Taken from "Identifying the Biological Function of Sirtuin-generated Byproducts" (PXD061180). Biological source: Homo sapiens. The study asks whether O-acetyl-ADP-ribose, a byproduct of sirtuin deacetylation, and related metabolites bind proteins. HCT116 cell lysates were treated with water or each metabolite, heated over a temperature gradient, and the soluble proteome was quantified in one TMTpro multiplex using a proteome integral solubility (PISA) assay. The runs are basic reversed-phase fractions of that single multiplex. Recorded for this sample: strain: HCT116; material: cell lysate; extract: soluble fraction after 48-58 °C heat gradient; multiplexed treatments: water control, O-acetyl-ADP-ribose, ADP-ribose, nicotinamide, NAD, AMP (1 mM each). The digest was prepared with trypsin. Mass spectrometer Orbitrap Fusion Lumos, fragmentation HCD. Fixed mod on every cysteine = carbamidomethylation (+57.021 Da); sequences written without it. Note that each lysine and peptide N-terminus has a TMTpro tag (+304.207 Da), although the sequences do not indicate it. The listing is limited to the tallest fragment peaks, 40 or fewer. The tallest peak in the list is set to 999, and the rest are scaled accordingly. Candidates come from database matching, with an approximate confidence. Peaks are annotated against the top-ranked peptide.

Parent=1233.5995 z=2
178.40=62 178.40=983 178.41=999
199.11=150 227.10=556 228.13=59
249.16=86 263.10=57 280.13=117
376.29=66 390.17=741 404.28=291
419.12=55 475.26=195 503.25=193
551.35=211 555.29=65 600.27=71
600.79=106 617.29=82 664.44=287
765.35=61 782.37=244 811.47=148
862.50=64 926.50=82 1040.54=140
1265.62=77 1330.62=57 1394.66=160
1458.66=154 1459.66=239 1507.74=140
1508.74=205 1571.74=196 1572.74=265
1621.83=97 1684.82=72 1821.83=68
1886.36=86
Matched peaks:
internal PEY 390.17
b1 404.28
b3 664.44
b10 M+1 1572.74
y6 782.37
b9 M+1 1459.66
b2 551.35
b10-CH4SO M+1 1508.74
b10 1571.74
internal IPEY 503.25
b9-CH4SO 1394.66
b9 1458.66
b4 811.47
b10-CH4SO 1507.74
b6 1040.54
y2 280.13
internal PEYLN 617.29
b5 926.50
b8-CH4SO 1265.62
b11 1684.82
a1 376.29
b5-CH4SO 862.50
y6-NH3 765.35
y2-NH3 263.10
internal CEE 419.12
Suggested sequence: VFIM[Oxidation]DNCEELIPEYLNF, probability 99%
Formula: C106[13C]7H169N21[15N]2O34S2
Error: +1.0 ppm
Explained intensity: 54%
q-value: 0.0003
Source protein: Heat shock protein HSP 90-alpha (HSP90AA1, P07900)
Protein positions: 368-384
Stretches of unproven order: C7-E9, P12-L15, N16-F17